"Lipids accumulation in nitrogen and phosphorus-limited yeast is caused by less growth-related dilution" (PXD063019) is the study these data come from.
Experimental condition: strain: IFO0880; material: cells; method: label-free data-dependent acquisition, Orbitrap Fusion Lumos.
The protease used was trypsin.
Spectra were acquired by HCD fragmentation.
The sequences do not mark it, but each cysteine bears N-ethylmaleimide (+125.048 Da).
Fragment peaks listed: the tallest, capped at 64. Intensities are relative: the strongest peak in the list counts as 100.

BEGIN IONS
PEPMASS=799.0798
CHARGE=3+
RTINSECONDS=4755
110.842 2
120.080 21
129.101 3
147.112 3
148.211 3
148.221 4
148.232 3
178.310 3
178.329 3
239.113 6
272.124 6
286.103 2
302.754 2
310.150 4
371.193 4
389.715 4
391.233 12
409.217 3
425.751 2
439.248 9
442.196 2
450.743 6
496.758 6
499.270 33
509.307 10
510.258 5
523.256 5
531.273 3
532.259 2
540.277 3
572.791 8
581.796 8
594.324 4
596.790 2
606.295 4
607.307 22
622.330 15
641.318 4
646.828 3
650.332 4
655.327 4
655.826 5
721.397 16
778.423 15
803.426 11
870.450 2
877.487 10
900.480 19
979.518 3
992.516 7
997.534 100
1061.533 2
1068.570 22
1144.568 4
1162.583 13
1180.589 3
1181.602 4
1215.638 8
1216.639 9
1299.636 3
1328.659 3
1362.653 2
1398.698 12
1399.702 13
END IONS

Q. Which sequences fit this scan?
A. THAVGGVVGVDSTFAPPPLSDPFK
Assignment confidence: secure
Next best: none found

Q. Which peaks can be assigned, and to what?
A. 997.534 -> y9, 499.270 -> y9(2+), 1068.570 -> y10, 607.307 -> internal PPPLSD, 120.080 -> Imm-F, 900.480 -> y8, 721.397 -> b8, 778.423 -> b9, 622.330 -> b7, 1162.583 -> b13-18, 1399.702 -> b15 M+1, 1398.698 -> b15, 391.233 -> y3, 803.426 -> y7, 877.487 -> b10, 439.248 -> b10(2+), 1216.639 -> y11 M+1, 1215.638 -> y11, 581.796 -> b13-18(2+), 992.516 -> b11, 450.743 -> y8(2+), 272.124 -> internal GVD, 496.758 -> b11(2+), 239.113 -> b2, 523.256 -> b6, 655.826 -> b14-18(2+) M+1, 510.258 -> internal PPLSD, 650.332 -> y12-17(2+), 389.715 -> b9(2+), 655.327 -> b14-18(2+), 371.193 -> internal VGVD, 310.150 -> b3, 409.217 -> b4, 540.277 -> b12(2+), 1180.589 -> b13, 979.518 -> y9-18, 147.112 -> y1, 531.273 -> b12-18(2+), 129.101 -> y1-18, 1061.533 -> b12-18

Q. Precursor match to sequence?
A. The computed m/z is 799.0813; the error is therefore -1.8 ppm.

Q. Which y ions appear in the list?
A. y1, y3, y7, y8, y9, y10 and y11.

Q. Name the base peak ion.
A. The m/z 997.534 peak is y9, meaning the last 9 residues (PPPLSDPFK), charge 1+.

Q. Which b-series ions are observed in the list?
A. b2, b3, b4, b6, b7, b8, b9, b10, b11, b12, b13 and b15.